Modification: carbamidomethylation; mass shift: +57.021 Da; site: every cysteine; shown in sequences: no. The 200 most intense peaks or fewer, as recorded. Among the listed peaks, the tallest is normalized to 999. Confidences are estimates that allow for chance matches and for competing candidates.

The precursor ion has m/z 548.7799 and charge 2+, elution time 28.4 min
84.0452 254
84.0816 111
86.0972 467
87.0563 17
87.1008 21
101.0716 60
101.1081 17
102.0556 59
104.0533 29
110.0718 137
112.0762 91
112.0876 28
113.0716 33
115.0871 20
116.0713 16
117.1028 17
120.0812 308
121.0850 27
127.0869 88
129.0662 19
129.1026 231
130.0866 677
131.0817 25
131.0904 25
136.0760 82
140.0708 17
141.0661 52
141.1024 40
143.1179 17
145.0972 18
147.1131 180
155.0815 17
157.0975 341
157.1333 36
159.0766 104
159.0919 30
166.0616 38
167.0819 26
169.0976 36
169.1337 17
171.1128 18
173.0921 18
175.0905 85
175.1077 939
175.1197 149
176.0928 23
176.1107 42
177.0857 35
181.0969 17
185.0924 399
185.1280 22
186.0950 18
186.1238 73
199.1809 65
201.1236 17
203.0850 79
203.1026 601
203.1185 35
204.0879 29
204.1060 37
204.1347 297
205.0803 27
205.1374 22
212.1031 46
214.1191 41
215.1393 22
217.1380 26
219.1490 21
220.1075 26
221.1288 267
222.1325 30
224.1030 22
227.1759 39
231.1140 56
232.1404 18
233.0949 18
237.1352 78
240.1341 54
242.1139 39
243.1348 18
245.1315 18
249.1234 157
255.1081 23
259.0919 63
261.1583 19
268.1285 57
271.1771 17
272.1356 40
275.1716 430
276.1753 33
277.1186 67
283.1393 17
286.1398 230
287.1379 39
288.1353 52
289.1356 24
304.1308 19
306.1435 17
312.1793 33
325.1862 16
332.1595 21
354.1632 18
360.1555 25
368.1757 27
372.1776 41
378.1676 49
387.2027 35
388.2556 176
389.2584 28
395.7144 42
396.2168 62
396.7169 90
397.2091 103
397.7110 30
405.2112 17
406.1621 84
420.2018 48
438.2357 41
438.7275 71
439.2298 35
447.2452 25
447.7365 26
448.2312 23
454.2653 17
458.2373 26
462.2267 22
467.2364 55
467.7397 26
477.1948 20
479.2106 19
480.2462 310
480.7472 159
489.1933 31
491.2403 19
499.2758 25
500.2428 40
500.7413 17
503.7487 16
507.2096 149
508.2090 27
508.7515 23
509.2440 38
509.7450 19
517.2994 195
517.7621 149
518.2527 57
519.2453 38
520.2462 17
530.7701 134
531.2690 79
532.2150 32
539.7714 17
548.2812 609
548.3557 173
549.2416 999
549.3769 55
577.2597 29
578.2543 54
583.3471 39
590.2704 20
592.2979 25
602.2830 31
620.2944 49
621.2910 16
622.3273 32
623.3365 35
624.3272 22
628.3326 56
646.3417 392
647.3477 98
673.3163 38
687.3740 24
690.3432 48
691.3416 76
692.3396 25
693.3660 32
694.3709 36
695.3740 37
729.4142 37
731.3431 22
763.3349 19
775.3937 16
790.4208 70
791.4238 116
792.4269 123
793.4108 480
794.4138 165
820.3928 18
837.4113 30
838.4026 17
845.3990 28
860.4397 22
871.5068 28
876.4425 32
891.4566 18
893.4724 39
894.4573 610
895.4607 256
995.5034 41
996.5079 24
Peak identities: y1 +K at 147.1131 | y2 +G at 204.1347 | y3 +A at 275.1716 | y4 +I at 388.2556 | y5 +E at 517.2994 | y6 +E at 646.3417 | y7 +F at 793.4108 | y7^2 at 397.2091 | y8 +T at 894.4573 | y8^2 at 447.7365 | y9 +T at 995.5034 | b2 +TT at 203.1026 | y1-H2O at 129.1026 | y1-NH3 at 130.0866 | y2-H2O at 186.1238 | y6-H2O at 628.3326 | y7-H2O at 775.3937 | y8-H2O at 876.4425 | y8-H2O^2 at 438.7275 | b2-H2O at 185.0924 | b3-H2O at 286.1398 | a2 at 175.1077 | precursor-H2O^2 at 539.7714 | int(AG-CO) at 101.0716 | int(AG) at 129.0662 | int(IA-CO) at 157.1333 | int(IA) at 185.1280 | int(EI-CO) at 215.1393 | int(TF-CO) at 221.1288 | int(TF-H2O) at 231.1140 | int(EI) at 243.1348 | int(TF) at 249.1234 | int(EE) at 259.0919 | int(FE) at 277.1186 | int(EEI-H2O) at 354.1632 | int(TFE-H2O) at 360.1555 | int(EEI) at 372.1776 | int(TFE) at 378.1676 | int(FEE) at 406.1621 | int(TTFE) at 479.2106 | int(TFEE) at 507.2096 | int(FEEI) at 519.2453 | imm E-H2O at 84.0452 | imm K-NH3 at 84.0816 | imm L/I at 86.0972 | imm K at 101.1081 | imm E at 102.0556 | imm F at 120.0812 | imm L/I M+1 at 87.1008 | imm F M+1 at 121.0850 | y1-NH3 M+1 at 131.0904 | a2 M+1 at 176.1107 | b2-H2O M+1 at 186.0950 | b2 M+1 at 204.1060 | y2 M+1 at 205.1374 | int(TF-CO) M+1 at 222.1325 | y3 M+1 at 276.1753 | b3-H2O M+1 at 287.1379 | y4 M+1 at 389.2584 | y7^2 M+1 at 397.7110 | y8-H2O^2 M+1 at 439.2298 | y8^2 M+1 at 448.2312 | int(TFEE) M+1 at 508.2090 | int(FEEI) M+1 at 520.2462 | y6 M+1 at 647.3477 | y7 M+1 at 794.4138 | y8 M+1 at 895.4607 | y9 M+1 at 996.5079
Leading candidate: TTTFEEIAGK (confident, 99%)
PTMs: none
Calculated mass: 1095.5448 Da
Matched intensity: 56%
Bond coverage: 9 of 9
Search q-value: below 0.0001
Source protein: DNA polymerase I (polA, A0A6L9JLA7)
Protein's organism: Photorhabdus laumondii
Residues whose order the peaks leave open: none
Likely co-fragmented peptide: AMTPANYIGR/2 at m/z 547.28, with y1 at 175.1197 | b2 at 203.0850 | y2 at 232.1404 | b3 at 304.1308 | y5 at 622.3273 | y6 at 693.3660 | y7 at 790.4208

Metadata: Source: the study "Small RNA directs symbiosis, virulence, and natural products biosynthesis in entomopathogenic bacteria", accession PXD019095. The analysed material came from Photorhabdus laumondii. Enzymatic digestion was performed using trypsin. Which instrument? Q Exactive.